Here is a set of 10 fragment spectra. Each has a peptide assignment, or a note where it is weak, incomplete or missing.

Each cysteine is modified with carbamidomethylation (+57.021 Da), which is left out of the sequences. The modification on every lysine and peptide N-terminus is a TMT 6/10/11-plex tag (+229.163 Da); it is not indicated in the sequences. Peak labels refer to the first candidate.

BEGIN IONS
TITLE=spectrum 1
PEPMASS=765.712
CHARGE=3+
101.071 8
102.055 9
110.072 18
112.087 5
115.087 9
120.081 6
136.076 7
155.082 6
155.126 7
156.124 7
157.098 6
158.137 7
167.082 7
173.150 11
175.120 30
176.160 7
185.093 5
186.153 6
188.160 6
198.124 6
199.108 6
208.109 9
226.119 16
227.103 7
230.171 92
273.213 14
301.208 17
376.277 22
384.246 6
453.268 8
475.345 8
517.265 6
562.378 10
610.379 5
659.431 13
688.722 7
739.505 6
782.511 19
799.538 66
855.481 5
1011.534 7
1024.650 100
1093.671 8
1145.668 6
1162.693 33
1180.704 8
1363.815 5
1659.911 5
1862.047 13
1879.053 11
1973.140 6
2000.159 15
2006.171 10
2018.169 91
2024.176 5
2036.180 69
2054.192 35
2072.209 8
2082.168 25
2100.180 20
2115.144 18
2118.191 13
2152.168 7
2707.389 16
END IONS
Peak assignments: 101.071 -> imm. Q, 112.087 -> imm. R-NH3, 175.120 -> y1, 230.171 -> tag ion, 273.213 -> a1, 301.208 -> b1, 384.246 -> b2-CH4SO, 517.265 -> b3-H3PO4, 782.511 -> y5-NH3, 799.538 -> y5, 1024.650 -> y7, 1093.671 -> y8-H3PO4, 1180.704 -> y9-H3PO4
Putative IDs:
  AM[+15.9949]S[+79.9663]TTSISS[+79.9663]PQPGKLR - tentative
  AM[+15.9949]STT[+79.9663]SISS[+79.9663]PQPGKLR - doubtful
  AM[+15.9949]ST[+79.9663]TSISS[+79.9663]PQPGKLR - doubtful
  AM[+15.9949]STTS[+79.9663]ISS[+79.9663]PQPGKLR - doubtful
The doubt is over which residue is modified.
Observed mass: 2294.114 Da

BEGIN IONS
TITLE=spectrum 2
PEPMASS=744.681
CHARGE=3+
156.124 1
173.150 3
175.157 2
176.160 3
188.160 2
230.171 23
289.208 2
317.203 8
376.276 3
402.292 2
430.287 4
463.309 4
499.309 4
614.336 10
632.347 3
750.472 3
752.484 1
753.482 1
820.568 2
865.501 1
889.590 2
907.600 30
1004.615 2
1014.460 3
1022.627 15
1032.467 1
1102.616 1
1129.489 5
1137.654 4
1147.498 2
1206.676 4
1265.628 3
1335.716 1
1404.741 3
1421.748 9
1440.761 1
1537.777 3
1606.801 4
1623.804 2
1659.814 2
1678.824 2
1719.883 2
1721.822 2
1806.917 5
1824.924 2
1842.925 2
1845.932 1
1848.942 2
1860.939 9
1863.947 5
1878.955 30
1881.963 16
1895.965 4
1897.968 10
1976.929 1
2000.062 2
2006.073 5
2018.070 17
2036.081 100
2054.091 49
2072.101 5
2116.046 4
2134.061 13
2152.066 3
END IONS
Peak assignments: 230.171 -> tag ion, 289.208 -> a1, 317.203 -> b1, 376.276 -> y1, 402.292 -> a2, 430.287 -> b2, 463.309 -> y2, 499.309 -> b3-H3PO4, 614.336 -> b4-H3PO4, 820.568 -> y3, 889.590 -> y4-H2O, 907.600 -> y4, 1004.615 -> y5-H2O, 1022.627 -> y5, 1137.654 -> y6, 1206.676 -> y7-H3PO4, 1335.716 -> y8-H3PO4, 1537.777 -> y10-H3PO4
Putative IDs:
  SLS[+79.9663]DSES[+79.9663]DDSKSK - tentative
  SLSDS[+79.9663]ES[+79.9663]DDSKSK - doubtful
  SLS[+79.9663]DS[+79.9663]ESDDSKSK - doubtful
The doubt is over which residue is modified.
Protein: Chromobox protein homolog 3 (CBX3, Q13185) | Observed mass: 2231.021 Da

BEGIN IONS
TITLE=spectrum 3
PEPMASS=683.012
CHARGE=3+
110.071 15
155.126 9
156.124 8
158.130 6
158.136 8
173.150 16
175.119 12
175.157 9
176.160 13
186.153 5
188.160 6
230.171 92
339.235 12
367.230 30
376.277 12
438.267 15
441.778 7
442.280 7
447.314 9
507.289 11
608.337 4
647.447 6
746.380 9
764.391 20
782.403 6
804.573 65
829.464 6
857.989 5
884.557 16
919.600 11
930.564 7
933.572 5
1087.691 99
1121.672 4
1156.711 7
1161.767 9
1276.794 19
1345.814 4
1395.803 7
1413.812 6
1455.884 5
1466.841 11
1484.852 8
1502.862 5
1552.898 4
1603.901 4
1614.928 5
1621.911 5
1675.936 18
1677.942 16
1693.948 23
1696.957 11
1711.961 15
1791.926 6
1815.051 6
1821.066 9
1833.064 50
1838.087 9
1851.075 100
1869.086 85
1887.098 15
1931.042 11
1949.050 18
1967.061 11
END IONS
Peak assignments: 110.071 -> imm. H, 230.171 -> tag ion, 339.235 -> a1, 367.230 -> b1, 376.277 -> y1, 438.267 -> b2, 447.314 -> y2, 507.289 -> b3-H3PO4, 608.337 -> b4-H3PO4, 804.573 -> y3, 919.600 -> y4, 1087.691 -> y6, 1156.711 -> y7-H3PO4
Putative IDs:
  HAS[+79.9663]TSS[+79.9663]PADKAK - tentative
  HASTS[+79.9663]S[+79.9663]PADKAK - doubtful
  HAST[+79.9663]SS[+79.9663]PADKAK - doubtful
The doubt is over which residue is modified.
Protein: E3 ubiquitin-protein ligase UBR4 (UBR4, Q5T4S7) | Observed mass: 2046.014 Da

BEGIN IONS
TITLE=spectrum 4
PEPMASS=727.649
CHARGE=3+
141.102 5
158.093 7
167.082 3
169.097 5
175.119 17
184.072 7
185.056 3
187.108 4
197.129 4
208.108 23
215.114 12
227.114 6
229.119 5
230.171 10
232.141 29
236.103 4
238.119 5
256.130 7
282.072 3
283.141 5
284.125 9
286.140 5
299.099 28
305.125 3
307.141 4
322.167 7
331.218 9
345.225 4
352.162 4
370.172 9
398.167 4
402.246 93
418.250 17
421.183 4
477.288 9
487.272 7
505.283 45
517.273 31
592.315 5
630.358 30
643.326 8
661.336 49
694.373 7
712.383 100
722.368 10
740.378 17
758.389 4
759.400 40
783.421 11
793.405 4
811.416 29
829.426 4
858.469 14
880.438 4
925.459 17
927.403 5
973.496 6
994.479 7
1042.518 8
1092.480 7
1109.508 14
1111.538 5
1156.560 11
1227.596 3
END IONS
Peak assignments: 141.102 -> int PA-CO, 158.093 -> y1-NH3, 169.097 -> int PA, 175.119 -> y1, 215.114 -> y2-NH3, 229.119 -> int VE, 230.171 -> tag ion, 232.141 -> y2, 283.141 -> int PAN, 286.140 -> int IDG, 331.218 -> b1, 345.225 -> y3, 402.246 -> y4, 418.250 -> b2, 477.288 -> a3, 487.272 -> b3-H2O, 505.283 -> b3, 517.273 -> y5, 592.315 -> b4, 630.358 -> y6, 661.336 -> b5-H3PO4, 758.389 -> b6-H3PO4, 759.400 -> y7, 829.426 -> b7-H3PO4, 858.469 -> y8, 927.403 -> b7, 973.496 -> y9, 1042.518 -> y10-H3PO4, 1156.560 -> y11-H3PO4, 1227.596 -> y12-H3PO4
Putative IDs:
  TSSSS[+79.9663]PANS[+79.9663]DVEIDGIGR - confident
Modifications: phosphorylation on S5 and phosphorylation on S9 | Calculated mass: 2179.9238 Da | Protein: Zinc finger C3H1 domain-containing protein (ZFC3H1, O60293) | Observed mass: 2179.925 Da

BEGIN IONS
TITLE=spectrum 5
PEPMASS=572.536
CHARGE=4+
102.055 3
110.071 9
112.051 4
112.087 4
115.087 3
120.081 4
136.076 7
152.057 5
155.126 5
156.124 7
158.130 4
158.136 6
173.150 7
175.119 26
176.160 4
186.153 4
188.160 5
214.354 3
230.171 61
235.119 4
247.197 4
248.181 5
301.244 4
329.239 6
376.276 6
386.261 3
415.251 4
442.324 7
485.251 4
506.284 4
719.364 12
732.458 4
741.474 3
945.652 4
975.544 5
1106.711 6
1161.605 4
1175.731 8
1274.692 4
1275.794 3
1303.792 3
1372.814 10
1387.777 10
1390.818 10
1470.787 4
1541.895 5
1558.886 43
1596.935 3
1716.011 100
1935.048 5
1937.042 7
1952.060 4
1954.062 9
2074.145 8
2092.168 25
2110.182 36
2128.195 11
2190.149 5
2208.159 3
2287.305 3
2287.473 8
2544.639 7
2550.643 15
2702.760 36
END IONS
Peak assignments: 110.071 -> imm. H, 112.087 -> imm. R-NH3, 120.081 -> imm. F, 136.076 -> imm. Y, 175.119 -> y1, 230.171 -> tag ion, 485.251 -> y3, 719.364 -> y5, 1106.711 -> b5, 1175.731 -> b6-H3PO4, 1303.792 -> b7-H3PO4, 1470.787 -> b8-H3PO4
Putative IDs:
  SKIYRS[+79.9663]QS[+79.9663]PHYFR - fairly confident
  S[+79.9663]KIYRSQS[+79.9663]PHYFR - doubtful
The doubt is over which residue is modified.
Modifications: phosphorylation on S6 and phosphorylation on S8 | Calculated mass: 2286.1117 Da | Protein: G patch domain-containing protein 8 (GPATCH8, Q9UKJ3) | Observed mass: 2286.115 Da

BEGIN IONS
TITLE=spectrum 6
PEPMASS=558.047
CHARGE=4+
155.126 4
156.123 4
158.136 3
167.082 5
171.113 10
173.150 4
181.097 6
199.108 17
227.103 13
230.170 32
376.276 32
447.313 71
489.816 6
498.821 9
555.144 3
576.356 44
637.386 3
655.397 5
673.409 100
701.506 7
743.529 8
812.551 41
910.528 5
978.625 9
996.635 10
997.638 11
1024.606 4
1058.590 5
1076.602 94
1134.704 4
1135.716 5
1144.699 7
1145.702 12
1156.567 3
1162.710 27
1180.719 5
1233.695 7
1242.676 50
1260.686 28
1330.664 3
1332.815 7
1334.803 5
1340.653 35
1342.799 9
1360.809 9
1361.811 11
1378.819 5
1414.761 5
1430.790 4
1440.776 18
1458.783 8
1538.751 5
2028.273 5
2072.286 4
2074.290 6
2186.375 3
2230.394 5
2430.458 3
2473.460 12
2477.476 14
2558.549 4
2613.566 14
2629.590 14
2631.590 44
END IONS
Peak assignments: 199.108 -> int PE-CO, 227.103 -> int PE, 230.170 -> tag ion, 376.276 -> y1, 447.313 -> y2, 498.821 -> b5-H3PO4++, 576.356 -> y3, 655.397 -> y4-H2O, 673.409 -> y4, 743.529 -> b2, 812.551 -> b3-H3PO4, 910.528 -> b3, 996.635 -> b5-H3PO4, 997.638 -> b5-H3PO4 iso1, 1076.602 -> b5-H2O, 1180.719 -> b7-H3PO4, 1260.686 -> b7-H2O, 1458.783 -> b9-H3PO4, 1538.751 -> b9-H2O
Putative IDs:
  KRS[+79.9663]PSPSPT[+79.9663]PEAK - leaning
  KRS[+79.9663]PSPS[+79.9663]PTPEAK - doubtful
The doubt is over which residue is modified.
Protein: SWI/SNF complex subunit SMARCC2 (SMARCC2, Q8TAQ2) | Observed mass: 2228.159 Da

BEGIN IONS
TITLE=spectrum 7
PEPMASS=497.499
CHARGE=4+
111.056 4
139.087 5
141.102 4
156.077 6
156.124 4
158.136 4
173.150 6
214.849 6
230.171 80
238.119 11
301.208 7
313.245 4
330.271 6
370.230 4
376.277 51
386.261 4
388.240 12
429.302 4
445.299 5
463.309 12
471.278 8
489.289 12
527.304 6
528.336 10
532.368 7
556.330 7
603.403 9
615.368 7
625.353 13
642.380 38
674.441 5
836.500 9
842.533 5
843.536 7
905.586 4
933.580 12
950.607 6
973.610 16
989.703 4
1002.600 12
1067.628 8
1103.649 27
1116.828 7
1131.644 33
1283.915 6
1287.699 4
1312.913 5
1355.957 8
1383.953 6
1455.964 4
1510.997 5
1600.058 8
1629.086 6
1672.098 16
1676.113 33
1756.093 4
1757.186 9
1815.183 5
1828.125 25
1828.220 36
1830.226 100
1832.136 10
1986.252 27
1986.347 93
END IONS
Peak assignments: 230.171 -> tag ion, 301.208 -> b1, 370.230 -> b2-H2O, 376.277 -> y1, 388.240 -> b2, 471.278 -> b3-H2O, 489.289 -> b3, 905.586 -> a5, 933.580 -> b5, 1002.600 -> b6-H2O, 1131.644 -> b7-H2O
Putative IDs:
  ASTSKSES[+79.9663]S[+79.9663]QK - tentative
  ASTSKS[+79.9663]ES[+79.9663]SQK - doubtful
  ASTSKS[+79.9663]ESS[+79.9663]QK - doubtful
The doubt is over which residue is modified.
Protein: Small ribosomal subunit protein eS6 (RPS6, P62753) | Observed mass: 1985.967 Da

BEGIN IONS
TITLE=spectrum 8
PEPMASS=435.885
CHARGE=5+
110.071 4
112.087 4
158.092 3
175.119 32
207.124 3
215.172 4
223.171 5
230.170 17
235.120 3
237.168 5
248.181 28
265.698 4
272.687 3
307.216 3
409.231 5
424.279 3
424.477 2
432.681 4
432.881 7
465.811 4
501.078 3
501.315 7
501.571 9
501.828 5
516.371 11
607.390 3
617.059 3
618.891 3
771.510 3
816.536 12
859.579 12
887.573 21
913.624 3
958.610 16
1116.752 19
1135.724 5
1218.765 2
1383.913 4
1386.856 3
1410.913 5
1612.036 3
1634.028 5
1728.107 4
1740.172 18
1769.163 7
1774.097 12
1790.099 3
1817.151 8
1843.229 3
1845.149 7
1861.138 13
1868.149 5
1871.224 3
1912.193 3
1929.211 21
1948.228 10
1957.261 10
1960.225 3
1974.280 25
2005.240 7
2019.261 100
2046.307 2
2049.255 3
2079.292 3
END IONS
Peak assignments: 112.087 -> imm. R-NH3, 158.092 -> y1-NH3, 175.119 -> y1, 230.170 -> tag ion, 887.573 -> b11++, 1116.752 -> y5
Putative IDs:
  LGGAAIYLAKKNIR - tentative
Observed mass: 2174.389 Da

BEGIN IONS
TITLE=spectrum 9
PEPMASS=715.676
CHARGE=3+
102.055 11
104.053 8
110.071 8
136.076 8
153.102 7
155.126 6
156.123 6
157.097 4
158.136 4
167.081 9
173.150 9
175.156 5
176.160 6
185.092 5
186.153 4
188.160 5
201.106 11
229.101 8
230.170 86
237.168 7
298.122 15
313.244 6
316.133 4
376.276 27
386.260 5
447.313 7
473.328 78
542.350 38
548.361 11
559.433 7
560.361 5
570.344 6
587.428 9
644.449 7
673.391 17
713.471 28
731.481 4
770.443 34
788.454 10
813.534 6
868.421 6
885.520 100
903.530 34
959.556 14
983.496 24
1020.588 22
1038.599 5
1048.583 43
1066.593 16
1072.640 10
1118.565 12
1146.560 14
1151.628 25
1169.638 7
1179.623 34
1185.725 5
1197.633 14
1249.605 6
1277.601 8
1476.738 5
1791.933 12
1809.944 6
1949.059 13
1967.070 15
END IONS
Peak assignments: 104.053 -> imm. M, 136.076 -> imm. Y, 201.106 -> int MP-CO, 229.101 -> int MP, 230.170 -> tag ion, 237.168 -> y2++, 376.276 -> y1, 473.328 -> y2, 542.350 -> y3-H3PO4, 559.433 -> a1, 587.428 -> b1, 644.449 -> b2, 673.391 -> y4-H3PO4, 713.471 -> b3-H3PO4, 770.443 -> y5-H3PO4, 868.421 -> y5, 885.520 -> b5-H3PO4, 983.496 -> b5, 1048.583 -> b6-H3PO4, 1118.565 -> a6, 1146.560 -> b6, 1179.623 -> b7-H3PO4, 1249.605 -> a7, 1277.601 -> b7
Putative IDs:
  KGS[+79.9663]GDYMPMS[+79.9663]PK - confident
Modifications: phosphorylation on S3 and phosphorylation on S10 | Calculated mass: 2144.0057 Da | Protein: Insulin receptor substrate 1 (IRS1, P35568) | Observed mass: 2144.006 Da

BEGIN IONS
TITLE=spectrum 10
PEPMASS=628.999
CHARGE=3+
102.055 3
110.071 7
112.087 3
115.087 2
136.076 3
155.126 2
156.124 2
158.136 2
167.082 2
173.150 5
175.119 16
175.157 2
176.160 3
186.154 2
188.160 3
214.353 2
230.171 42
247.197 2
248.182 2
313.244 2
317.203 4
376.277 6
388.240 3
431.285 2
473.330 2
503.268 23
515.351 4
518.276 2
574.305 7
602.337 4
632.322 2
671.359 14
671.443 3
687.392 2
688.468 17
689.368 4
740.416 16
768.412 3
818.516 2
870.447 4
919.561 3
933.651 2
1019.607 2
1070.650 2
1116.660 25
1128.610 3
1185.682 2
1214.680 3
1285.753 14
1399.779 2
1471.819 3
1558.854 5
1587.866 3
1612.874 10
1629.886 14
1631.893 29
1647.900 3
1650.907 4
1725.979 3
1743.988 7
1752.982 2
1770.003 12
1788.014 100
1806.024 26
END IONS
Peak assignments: 102.055 -> imm. E, 112.087 -> imm. R-NH3, 175.119 -> y1, 230.171 -> tag ion, 317.203 -> b1, 388.240 -> b2, 503.268 -> b3, 515.351 -> y2-NH3, 602.337 -> b4, 671.359 -> b5-H3PO4, 671.443 -> y4-NH3, 688.468 -> y4, 768.412 -> b6-H3PO4, 1019.607 -> y7, 1116.660 -> y8, 1185.682 -> y9-H3PO4, 1399.779 -> y11-H3PO4
Putative IDs:
  SADVS[+79.9663]PTTEGVKR - confident
Modifications: phosphorylation on S5 | Calculated mass: 1883.9760 Da | Protein: Tripartite motif-containing protein 2 (TRIM2, Q9C040) | Observed mass: 1883.975 Da

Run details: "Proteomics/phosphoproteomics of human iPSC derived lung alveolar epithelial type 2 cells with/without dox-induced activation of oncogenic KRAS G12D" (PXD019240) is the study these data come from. The sample comes from Homo sapiens. Protein digestion was performed with trypsin. The data come from Q Exactive HF-X. Charge deconvolution was applied to those fragments whose charge was readable.